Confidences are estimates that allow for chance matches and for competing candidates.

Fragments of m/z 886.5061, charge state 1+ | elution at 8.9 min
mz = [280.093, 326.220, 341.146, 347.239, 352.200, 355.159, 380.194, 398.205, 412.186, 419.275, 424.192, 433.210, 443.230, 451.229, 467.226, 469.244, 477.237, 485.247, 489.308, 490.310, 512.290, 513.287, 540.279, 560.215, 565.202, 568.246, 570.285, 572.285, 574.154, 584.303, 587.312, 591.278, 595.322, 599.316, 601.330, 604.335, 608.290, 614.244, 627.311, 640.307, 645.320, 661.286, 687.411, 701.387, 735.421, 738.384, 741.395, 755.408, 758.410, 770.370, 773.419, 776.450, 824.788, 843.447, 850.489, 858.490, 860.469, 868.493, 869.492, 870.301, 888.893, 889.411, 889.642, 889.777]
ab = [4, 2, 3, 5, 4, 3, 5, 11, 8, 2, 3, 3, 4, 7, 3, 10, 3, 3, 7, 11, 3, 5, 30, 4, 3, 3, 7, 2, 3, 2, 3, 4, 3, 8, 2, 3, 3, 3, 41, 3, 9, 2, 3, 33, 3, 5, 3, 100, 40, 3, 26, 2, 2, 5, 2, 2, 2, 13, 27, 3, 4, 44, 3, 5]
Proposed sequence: KGPDAASKL (prob. 99%)
Calculated monoisotopic mass: 885.4920 Da
Precursor error: +7.7 ppm
Explained intensity: 62%
Protein: 26S proteasome regulatory subunit 4 (PSMC1, P62191)
Protein positions: 41-49
Measured neutral mass: 885.499 Da
Residues the ladder does not order: none
Annotation:
341.15  int(GPDA)
355.16  int(PDAA)
380.19  b4-H2O
398.21  b4
451.23  b5-H2O
469.24  b5
489.31  y5
512.29  a6
540.28  b6
570.29  int(PDAASK)
587.31  y6-NH3
599.32  a7
604.34  y6
627.31  b7
701.39  y7
738.38  b8-NH3
741.40  y8-NH3
755.41  b8
758.41  y8
868.49  prec-H2O
869.49  prec-NH3

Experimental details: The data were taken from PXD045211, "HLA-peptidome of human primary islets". Taxonomy: Homo sapiens. Prep note: protease digestion skipped. Measurements were performed with timsTOF SCP as the instrument.